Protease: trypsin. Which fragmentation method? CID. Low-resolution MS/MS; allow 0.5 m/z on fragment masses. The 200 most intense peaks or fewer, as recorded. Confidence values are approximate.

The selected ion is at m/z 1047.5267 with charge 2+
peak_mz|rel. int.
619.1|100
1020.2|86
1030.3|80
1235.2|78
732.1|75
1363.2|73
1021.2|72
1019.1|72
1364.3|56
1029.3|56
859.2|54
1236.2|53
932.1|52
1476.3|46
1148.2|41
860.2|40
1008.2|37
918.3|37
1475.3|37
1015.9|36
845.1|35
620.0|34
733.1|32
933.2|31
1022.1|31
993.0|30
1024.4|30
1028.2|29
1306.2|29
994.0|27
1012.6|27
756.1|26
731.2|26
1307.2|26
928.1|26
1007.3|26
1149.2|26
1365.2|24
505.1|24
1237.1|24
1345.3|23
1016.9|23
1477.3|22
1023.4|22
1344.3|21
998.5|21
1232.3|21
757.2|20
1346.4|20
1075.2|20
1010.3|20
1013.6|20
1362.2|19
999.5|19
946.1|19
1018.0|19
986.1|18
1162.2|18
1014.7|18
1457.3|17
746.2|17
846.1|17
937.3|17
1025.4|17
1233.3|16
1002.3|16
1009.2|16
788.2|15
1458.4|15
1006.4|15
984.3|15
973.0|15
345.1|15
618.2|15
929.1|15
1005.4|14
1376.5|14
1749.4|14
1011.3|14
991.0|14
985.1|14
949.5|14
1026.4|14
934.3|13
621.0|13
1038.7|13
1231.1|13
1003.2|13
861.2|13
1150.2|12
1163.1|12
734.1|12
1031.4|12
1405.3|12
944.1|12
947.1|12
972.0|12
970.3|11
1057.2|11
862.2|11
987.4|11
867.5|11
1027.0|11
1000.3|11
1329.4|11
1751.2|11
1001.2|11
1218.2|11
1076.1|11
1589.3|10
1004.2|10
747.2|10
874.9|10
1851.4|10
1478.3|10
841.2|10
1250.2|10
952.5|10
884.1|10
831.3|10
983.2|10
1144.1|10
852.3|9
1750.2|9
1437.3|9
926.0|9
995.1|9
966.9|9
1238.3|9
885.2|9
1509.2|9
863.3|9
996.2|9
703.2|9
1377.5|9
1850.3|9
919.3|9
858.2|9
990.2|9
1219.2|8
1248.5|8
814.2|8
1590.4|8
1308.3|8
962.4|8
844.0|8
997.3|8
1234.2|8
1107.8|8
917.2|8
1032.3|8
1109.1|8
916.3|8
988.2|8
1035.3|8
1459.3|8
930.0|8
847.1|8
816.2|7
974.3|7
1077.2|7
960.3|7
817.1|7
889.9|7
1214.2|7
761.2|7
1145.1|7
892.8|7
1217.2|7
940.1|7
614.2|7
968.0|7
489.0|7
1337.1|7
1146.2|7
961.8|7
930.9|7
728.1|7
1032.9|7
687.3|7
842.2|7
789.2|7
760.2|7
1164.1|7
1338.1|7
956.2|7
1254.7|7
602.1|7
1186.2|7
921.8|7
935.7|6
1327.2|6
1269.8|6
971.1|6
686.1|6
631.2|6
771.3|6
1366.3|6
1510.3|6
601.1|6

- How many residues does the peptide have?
  19 amino acid residues.

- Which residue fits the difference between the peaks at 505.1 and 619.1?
  A gap of 114.0 fits asparagine (N), residue mass 114.0.

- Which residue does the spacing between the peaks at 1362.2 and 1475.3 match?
  The peaks are 113.1 apart, matching leucine or isoleucine (L/I) with residue mass 113.1.

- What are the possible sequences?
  {"IFVEELGASESSLLNC(cam)TPK": "very high, 99%"}

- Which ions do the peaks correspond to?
  y3 +TPK = 345.1; y4 +C(cam) = 505.1; y5 +N = 619.1; y6 +L = 732.1; y7 +L = 845.1; y8 +S = 932.1; y9 +S = 1019.1; y10 +E = 1148.2; y11 +S = 1235.2; y12 +A = 1306.2; y13 +G = 1363.2; y14 +L = 1476.3; y17^2 +VEE = 917.2; b4 = 489.0; b6 +EL = 731.2; b7 +G = 788.2; b8 +A = 859.2; b9 +S = 946.1; b10 +E = 1075.2; b11 +S = 1162.2; b13 +SL = 1362.2; b14 +L = 1475.3; b15 +N = 1589.3; b16 +C(cam) = 1749.4; y11-H2O = 1217.2; b8-H2O = 841.2; b9-H2O = 928.1; b10-H2O = 1057.2; b11-H2O = 1144.1; b13-H2O = 1344.3; a7 = 760.2; b5 or y11^2 = 618.2; y5 13C = 620.0; y6 13C = 733.1; b7 13C = 789.2; b8-H2O 13C = 842.2; y7 13C = 846.1; b9-H2O 13C = 929.1; y8 13C = 933.2; b9 13C = 947.1; b10 13C = 1076.1; b11-H2O 13C = 1145.1; y10 13C = 1149.2; b11 13C = 1163.1; y11 13C = 1236.2; y12 13C = 1307.2; y13 13C = 1364.3; y14 13C = 1477.3; b15 13C = 1590.4; b16 13C = 1750.2

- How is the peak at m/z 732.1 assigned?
  The m/z 732.1 peak is y6, meaning the last 6 residues (LNCTPK), charge 1+.

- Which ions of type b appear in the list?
  b4, b6, b7, b8, b9, b10, b11, b13, b14, b15 and b16.

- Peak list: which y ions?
  y3, y4, y5, y6, y7, y8, y9, y10, y11, y12, y13, y14 and y17.

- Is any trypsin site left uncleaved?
  None were missed.